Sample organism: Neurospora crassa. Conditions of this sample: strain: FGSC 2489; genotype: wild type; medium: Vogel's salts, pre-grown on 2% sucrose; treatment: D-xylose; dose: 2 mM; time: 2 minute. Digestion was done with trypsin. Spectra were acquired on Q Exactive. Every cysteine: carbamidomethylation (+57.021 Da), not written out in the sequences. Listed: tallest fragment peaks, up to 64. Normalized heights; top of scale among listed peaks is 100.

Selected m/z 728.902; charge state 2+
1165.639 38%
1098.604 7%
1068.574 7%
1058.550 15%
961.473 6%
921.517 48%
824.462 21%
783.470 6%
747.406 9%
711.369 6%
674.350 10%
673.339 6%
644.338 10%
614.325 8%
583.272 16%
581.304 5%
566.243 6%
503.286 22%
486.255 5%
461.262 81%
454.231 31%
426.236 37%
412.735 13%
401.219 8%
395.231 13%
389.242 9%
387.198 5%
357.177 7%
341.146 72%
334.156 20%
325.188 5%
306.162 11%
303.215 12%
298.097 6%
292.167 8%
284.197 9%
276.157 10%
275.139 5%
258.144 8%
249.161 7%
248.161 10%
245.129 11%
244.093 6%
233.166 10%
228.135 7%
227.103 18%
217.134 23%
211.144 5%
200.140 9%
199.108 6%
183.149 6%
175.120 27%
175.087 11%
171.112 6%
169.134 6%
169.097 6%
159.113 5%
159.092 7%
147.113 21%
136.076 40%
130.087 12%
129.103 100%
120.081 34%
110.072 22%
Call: YKPFPPLNLPDR (99%)
Modified residues: none | Formula: C70H105N17O17 | Calculated monoisotopic mass: 1455.7874 Da | Bond coverage: 7 of 11 | Species: Neurospora crassa | Neutral mass: 1455.789 Da | Order taken from the database: Y1-K2, P6-L7, N8-L9, P10-D11
What each peak is: 461.262 [y_8^2+]; 921.517 [y_8]; 136.076 [imm. Y]; 1165.639 [y_10]; 120.081 [imm. F]; 175.120 [y_1]; 824.462 [y_7]; 412.735 [y_7^2+]; 614.325 [y_5]; 292.167 [b_2]; 1068.574 [y_9]; 387.198 [y_3]; 275.139 [b_2-NH3]; 325.188 [int PLN]